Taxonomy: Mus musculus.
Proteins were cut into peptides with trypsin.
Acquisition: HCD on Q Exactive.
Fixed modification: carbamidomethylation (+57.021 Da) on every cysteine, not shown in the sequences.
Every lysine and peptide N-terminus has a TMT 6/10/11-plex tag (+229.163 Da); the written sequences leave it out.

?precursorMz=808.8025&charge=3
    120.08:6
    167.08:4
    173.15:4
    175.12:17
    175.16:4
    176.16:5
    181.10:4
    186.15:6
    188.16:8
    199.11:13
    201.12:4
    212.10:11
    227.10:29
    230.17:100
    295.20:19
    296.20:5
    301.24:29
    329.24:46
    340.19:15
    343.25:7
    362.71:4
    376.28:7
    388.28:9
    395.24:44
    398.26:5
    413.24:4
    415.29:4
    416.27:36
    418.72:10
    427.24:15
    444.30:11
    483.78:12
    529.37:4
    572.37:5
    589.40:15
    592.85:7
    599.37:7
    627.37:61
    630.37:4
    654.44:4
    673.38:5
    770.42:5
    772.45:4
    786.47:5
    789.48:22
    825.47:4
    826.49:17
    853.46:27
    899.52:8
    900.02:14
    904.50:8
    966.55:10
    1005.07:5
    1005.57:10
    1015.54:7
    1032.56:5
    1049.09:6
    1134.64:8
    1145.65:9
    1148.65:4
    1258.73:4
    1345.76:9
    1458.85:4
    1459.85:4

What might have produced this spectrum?
VSPNPELLSLLQN(deam)AEGKR (confidence 0.99)

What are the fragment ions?
175.12 -> y1; 199.11 -> int(PE-CO); 201.12 -> int(LS); 212.10 -> int(PN); 227.10 -> int(PE); 230.17 -> intact tag; 295.20 -> y3++; 301.24 -> a1; 329.24 -> b1; 340.19 -> int(PEL); 388.28 -> a2; 395.24 -> y5++; 398.26 -> b2-H2O; 415.29 -> int(GK); 416.27 -> b2; 572.37 -> y3-NH3; 589.40 -> y3; 599.37 -> a4; 627.37 -> b4; 673.38 -> y10++; 772.45 -> y5-NH3; 786.47 -> y12++; 789.48 -> y5; 825.47 -> a6; 853.46 -> b6; 899.52 -> y14++; 900.02 -> y14++ M+1; 904.50 -> y6; 966.55 -> b7; 1005.07 -> y16++; 1005.57 -> y16++ M+1; 1015.54 -> y7-NH3; 1032.56 -> y7; 1145.65 -> y8; 1148.65 -> b9-H2O; 1258.73 -> y9; 1345.76 -> y10; 1458.85 -> y11; 1459.85 -> y11 M+1

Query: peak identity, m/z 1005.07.
Peak m/z 1005.07 -> y16++: the last 16 residues (PNPELLSLLQNAEGKR), charge 2+.

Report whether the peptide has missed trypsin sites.
Yes, 1; the enzyme did not cut after K17.